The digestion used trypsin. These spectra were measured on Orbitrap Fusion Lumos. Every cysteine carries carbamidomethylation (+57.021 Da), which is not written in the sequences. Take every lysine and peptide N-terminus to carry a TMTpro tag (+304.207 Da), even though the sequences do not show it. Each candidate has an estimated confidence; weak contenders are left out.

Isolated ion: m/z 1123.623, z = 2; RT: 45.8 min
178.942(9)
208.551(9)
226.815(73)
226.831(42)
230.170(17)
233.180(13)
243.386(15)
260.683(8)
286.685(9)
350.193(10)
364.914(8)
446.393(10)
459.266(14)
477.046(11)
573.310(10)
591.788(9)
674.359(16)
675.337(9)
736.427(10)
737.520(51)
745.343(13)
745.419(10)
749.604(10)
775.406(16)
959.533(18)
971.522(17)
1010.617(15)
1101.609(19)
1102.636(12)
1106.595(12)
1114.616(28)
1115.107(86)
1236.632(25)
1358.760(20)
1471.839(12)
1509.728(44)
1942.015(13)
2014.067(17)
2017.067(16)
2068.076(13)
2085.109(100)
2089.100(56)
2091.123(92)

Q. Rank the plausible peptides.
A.
1) KGSENYALTTNQGVR (confidence 99%)

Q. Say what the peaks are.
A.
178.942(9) [?]
208.551(9) [?]
226.815(73) [?]
226.831(42) [?]
230.170(17) [?]
233.180(13) [?]
243.386(15) [?]
260.683(8) [?]
286.685(9) [?]
350.193(10) [?]
364.914(8) [?]
446.393(10) [?]
459.266(14) [y4]
477.046(11) [?]
573.310(10) [y5]
591.788(9) [?]
674.359(16) [y6]
675.337(9) [?]
736.427(10) [b8(2+)]
737.520(51) [b1]
745.343(13) [?]
745.419(10) [?]
749.604(10) [?]
775.406(16) [y7]
959.533(18) [y9]
971.522(17) [?]
1010.617(15) [b4]
1101.609(19) [?]
1102.636(12) [?]
1106.595(12) [?]
1114.616(28) [prec-H2O(2+)]
1115.107(86) [prec-NH3(2+)]
1236.632(25) [y11]
1358.760(20) [b7]
1471.839(12) [b8]
1509.728(44) [y14]
1942.015(13) [?]
2014.067(17) [?]
2017.067(16) [?]
2068.076(13) [?]
2085.109(100) [?]
2089.100(56) [?]
2091.123(92) [?]

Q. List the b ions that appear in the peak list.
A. b1, b4, b7 and b8.

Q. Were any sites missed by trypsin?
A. Missed cleavage count: 1; located after K1.

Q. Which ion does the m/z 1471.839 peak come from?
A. The annotation at m/z 1471.839 is b8, which stands for the first 8 residues (KGSENYAL), charge 1+.

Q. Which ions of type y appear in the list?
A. y4, y5, y6, y7, y9, y11 and y14.